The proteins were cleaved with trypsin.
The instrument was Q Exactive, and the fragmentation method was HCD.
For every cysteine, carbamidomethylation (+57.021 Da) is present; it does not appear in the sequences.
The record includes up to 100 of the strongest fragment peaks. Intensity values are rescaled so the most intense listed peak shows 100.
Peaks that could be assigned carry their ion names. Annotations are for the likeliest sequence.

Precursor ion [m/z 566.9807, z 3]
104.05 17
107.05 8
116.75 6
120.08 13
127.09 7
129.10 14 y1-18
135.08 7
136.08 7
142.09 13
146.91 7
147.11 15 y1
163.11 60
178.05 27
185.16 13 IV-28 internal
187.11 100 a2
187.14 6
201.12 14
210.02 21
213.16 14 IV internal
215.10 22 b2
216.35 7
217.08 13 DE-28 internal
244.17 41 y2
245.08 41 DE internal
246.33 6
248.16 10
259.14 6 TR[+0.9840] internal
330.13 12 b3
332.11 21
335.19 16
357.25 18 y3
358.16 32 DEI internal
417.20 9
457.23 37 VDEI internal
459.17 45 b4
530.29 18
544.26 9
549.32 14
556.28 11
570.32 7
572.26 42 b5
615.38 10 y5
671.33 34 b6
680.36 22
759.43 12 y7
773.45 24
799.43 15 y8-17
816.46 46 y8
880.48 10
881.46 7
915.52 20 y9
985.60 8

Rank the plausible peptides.
DVDEIVLVGGSTR[+0.9840]IPK (90%)

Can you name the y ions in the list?
y1, y2, y3, y5, y7, y8 and y9.

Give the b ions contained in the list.
b2, b3, b4, b5 and b6.

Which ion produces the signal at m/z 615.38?
The signal at m/z 615.38 is annotated y5: the last 5 residues (TRIPK), charge 1+.